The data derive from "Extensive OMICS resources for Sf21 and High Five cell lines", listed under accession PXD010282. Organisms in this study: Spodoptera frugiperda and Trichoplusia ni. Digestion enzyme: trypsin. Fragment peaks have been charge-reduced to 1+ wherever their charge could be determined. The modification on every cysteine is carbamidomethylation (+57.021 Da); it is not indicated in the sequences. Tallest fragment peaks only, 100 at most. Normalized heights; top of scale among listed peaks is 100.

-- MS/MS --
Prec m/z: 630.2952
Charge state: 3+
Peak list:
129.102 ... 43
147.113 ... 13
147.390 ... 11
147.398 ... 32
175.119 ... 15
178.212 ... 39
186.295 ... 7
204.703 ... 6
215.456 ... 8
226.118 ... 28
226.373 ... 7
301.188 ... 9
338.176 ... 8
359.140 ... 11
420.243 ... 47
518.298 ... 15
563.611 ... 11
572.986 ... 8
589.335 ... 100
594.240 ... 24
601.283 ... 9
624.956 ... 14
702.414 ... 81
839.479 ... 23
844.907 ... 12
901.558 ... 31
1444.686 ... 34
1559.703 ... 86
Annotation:
* 175.119 = y1
* 420.243 = y7^2
* 518.298 = y4
* 589.335 = y5
* 594.240 = b10^2
* 702.414 = y6
* 839.479 = y7
* 1444.686 = y12
* 1559.703 = y13
Leading candidate: SNKDDMETEHLATLER - fairly confident
Mods: none
Chemical formula: C76H125N23O31S
Precursor mass error: +0.3 ppm
Bonds covered: 7 of 15